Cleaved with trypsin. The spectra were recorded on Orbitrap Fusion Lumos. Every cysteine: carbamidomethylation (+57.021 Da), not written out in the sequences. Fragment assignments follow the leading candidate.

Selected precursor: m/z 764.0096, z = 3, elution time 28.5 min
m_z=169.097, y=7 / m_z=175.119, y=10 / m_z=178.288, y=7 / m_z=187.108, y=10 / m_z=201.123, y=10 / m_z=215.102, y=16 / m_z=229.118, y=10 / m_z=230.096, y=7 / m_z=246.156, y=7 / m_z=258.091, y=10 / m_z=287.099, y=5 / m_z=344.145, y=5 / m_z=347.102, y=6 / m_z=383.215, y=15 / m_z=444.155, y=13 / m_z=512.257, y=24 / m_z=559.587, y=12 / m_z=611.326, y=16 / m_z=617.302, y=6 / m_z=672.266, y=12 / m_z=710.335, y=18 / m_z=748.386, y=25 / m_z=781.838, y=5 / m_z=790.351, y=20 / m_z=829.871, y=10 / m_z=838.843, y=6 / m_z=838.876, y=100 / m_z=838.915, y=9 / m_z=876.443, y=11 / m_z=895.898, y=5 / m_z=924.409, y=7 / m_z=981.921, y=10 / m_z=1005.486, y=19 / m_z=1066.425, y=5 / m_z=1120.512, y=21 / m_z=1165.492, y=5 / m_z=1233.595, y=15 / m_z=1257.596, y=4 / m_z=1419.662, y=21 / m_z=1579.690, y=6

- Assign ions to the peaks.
  y1 +R at 175.119 | y2 +A at 246.156 | y3 +H at 383.215 | y4 +E at 512.257 | y5 +V at 611.326 | y6 +H at 748.386 | y7 +Q at 876.443 | y8 +E at 1005.486 | y9 +D at 1120.512 | y10 +L at 1233.595 | y10++ at 617.302 | y12 +GE at 1419.662 | y12++ at 710.335 | y13 +C at 1579.690 | y13++ at 790.351 | y14++ +P at 838.876 | y15++ +N at 895.898 | y16++ +G at 924.409 | y17++ +D at 981.921 | b2 +VD at 215.102 | y13-NH3++ at 781.838 | y14-H2O++ at 829.871 | a2 at 187.108 | DL-CO internal at 201.123 | DL internal at 229.118 | PC-CO internal at 230.096 | PC internal at 258.091 | DGN internal at 287.099 | DLD internal at 344.145 | CGE internal at 347.102 | PCGE internal at 444.155 | PCGELD internal at 672.266

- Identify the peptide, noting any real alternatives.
  VDLDGNPCGELDEQHVEHAR (confidence 0.99)